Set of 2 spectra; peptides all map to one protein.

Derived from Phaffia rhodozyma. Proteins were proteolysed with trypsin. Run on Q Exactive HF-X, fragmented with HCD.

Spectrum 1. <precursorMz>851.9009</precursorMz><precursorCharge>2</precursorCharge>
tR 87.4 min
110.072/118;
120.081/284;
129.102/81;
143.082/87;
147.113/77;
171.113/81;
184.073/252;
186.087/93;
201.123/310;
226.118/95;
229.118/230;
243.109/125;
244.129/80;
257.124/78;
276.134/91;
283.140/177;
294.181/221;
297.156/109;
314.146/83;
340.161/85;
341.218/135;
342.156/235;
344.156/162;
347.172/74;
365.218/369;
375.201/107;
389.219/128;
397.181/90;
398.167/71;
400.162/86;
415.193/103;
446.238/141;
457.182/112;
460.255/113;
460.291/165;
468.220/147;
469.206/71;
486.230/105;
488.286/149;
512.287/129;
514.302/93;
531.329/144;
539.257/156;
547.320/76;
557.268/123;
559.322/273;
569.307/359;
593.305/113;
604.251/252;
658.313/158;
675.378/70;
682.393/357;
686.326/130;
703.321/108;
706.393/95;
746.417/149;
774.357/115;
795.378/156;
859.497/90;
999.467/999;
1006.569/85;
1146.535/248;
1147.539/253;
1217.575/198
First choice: AATGGQAFPQAVFDHW
Certainty: very high
Annotated peaks:
- 110.072: immonium H
- 120.081: immonium F
- 143.082: b2
- 226.118: b3-H2O
- 243.109: internal GGQ
- 244.129: b3
- 257.124: internal GQA
- 283.140: b4-H2O
- 297.156: internal PQA
- 314.146: internal GGQA
- 340.161: b5-H2O
- 342.156: y2
- 344.156: internal TGGQ
- 347.172: internal QAF
- 400.162: internal FDH
- 446.238: internal QAVF
- 457.182: y3
- 468.220: b6-H2O
- 469.206: b6-NH3
- 486.230: b6
- 539.257: b7-H2O
- 557.268: b7
- 604.251: y4
- 686.326: b8-H2O
- 703.321: y5
- 774.357: y6
- 999.467: y8
- 1146.535: y9
- 1147.539: y9 isotope
- 1217.575: y10

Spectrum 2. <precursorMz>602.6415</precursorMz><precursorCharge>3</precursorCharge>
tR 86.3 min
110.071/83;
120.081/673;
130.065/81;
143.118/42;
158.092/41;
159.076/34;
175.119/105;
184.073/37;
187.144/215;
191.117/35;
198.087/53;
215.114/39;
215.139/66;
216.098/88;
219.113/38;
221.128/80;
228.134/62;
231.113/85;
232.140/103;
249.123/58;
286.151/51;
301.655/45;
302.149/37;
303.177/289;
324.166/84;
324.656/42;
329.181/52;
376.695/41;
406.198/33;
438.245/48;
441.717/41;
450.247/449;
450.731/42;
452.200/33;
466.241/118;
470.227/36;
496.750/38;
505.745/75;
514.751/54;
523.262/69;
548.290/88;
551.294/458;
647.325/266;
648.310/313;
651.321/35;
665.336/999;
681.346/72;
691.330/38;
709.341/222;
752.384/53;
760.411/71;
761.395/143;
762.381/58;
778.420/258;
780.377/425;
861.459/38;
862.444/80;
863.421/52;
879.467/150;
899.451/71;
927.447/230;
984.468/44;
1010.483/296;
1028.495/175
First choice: ASGLHGWAFTLNTFAGR
Certainty: very high
Annotated peaks:
- 110.071: immonium H
- 120.081: immonium F
- 158.092: y1-NH3
- 159.076: b2
- 175.119: y1
- 187.144: internal TL-CO
- 191.117: internal AF-CO
- 198.087: b3-H2O
- 215.114: y2-NH3
- 215.139: internal TL
- 216.098: b3
- 219.113: internal AF
- 221.128: internal FT-CO
- 228.134: internal LN
- 231.113: internal FT-H2O
- 232.140: y2
- 249.123: internal FT
- 286.151: y3-NH3
- 303.177: y3
- 324.166: y6-H2O++
- 324.656: y6-NH3++
- 329.181: b4
- 438.245: a5
- 450.247: y4
- 452.200: internal HGWA
- 466.241: b5
- 505.745: b10-H2O++
- 514.751: b10++
- 523.262: b6
- 551.294: y5
- 647.325: y6-H2O
- 648.310: y6-NH3
- 665.336: y6
- 681.346: a7
- 691.330: b7-H2O
- 709.341: b7
- 752.384: a8
- 760.411: y7-H2O
- 761.395: y7-NH3
- 778.420: y7
- 780.377: b8
- 861.459: y8-H2O
- 862.444: y8-NH3
- 879.467: y8
- 899.451: a9
- 927.447: b9
- 1010.483: b10-H2O
- 1028.495: b10

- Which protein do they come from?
  Elongation factor 2 (A0A0F7SHF5).

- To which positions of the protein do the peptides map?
  ASGLHGWAFTLNTFAGR (204-220), AATGGQAFPQAVFDHW (778-793).

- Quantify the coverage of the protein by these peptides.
  That is 33 of 834 residues, so 4%.